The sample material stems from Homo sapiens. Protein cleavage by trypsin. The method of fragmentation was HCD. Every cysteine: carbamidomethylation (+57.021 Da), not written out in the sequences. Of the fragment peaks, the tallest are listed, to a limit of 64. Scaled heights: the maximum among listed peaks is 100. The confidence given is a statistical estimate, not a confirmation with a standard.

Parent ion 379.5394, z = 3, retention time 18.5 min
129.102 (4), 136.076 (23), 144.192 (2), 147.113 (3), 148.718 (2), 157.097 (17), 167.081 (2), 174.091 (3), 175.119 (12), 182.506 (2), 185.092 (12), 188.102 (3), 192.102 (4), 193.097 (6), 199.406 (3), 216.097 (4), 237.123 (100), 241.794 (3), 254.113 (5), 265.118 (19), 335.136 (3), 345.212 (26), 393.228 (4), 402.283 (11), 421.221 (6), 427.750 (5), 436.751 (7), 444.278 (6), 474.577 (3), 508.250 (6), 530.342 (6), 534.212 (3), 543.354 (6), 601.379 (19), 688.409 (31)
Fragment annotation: 136.076 is immonium Y | 157.097 is int(SP-CO) | 167.081 is int(SP-H2O) | 175.119 is y1 | 185.092 is int(SP) | 237.123 is a2 | 265.118 is b2 | 402.283 is y3 | 427.750 is y8-H2O(2+) | 436.751 is y8(2+) | 530.342 is y4 | 601.379 is y5 | 688.409 is y6
Call: TYSPSAQVKR (confidence 99%)
Mods: none
Elemental formula: C49H81N15O16
Precursor mass error: -1.9 ppm
Explained intensity: 72%
Protein: Ras and Rab interactor 1 (RIN1, Q13671)
Taxon: Homo sapiens
Neutral mass: 1135.596 Da